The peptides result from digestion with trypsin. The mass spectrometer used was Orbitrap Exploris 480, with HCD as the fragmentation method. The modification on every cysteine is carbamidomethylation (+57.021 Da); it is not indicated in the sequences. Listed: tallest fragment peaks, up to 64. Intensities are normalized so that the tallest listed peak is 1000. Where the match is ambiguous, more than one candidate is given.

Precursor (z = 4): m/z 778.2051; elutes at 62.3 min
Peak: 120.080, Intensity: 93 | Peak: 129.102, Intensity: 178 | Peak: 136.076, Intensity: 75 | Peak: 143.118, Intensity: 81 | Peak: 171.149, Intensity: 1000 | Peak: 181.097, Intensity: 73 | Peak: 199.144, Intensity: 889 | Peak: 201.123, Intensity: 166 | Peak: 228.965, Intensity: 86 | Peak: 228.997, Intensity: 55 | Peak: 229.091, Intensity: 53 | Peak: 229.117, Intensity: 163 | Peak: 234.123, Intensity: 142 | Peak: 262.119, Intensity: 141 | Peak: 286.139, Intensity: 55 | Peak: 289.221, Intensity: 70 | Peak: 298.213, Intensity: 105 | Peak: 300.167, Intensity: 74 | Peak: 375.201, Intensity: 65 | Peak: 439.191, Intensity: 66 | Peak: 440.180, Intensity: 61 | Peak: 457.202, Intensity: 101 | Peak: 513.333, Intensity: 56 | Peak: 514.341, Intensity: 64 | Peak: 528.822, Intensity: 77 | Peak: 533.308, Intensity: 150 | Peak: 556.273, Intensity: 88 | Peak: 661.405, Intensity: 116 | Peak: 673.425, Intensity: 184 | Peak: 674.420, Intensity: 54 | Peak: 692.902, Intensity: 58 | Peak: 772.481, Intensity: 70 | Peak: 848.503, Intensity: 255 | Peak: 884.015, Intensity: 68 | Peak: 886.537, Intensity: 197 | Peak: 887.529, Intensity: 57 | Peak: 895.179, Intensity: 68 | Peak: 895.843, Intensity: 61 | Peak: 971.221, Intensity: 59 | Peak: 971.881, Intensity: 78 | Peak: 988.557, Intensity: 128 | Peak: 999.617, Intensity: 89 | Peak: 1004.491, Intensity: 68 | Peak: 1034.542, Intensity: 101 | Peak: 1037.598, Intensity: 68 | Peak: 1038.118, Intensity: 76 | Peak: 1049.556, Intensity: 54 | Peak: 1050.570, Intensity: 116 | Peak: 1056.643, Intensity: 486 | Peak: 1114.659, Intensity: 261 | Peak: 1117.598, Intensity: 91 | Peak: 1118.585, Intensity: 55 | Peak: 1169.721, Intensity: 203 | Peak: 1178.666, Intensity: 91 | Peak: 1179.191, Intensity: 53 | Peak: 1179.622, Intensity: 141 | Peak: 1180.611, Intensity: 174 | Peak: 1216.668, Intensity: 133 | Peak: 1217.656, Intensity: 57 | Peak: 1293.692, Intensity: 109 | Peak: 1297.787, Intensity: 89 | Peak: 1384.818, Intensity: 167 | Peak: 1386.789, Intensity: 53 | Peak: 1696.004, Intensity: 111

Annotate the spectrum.
289.22 y2, 673.43 y6, 772.48 y7, 886.54 y8, 999.62 y9, 1056.64 y10, 528.82 y10(2+), 1169.72 y11, 1297.79 y12, 1384.82 y13, 692.90 y13(2+), 1696.00 y16, 848.50 y16(2+), 884.02 y17(2+), 1037.60 y20(2+), 1114.66 y22(2+), 895.18 y27(3+), 971.22 y29(3+), 199.14 b2, 298.21 b3, 988.56 b30(3+), 129.10 y1-H2O, 171.15 a2, 201.12 int(LS), 229.09 int(GGN), 229.12 int(VE), 286.14 int(VEG), 533.31 int(PGPPLA)

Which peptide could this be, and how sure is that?
VVVEGGNVKPGPPLAPTLSQLGLNVGEVVK(me)K
Est. probability: 85%
Other possibilities: something unlisted 15%

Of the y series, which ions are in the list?
y2, y6, y7, y8, y9, y10, y11, y12, y13, y16, y17, y20, y22, y27 and y29.

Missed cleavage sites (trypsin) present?
Zero missed sites.

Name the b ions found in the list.
b2, b3 and b30.

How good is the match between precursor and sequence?
Theory gives m/z 778.2050; the error is then +0.1 ppm.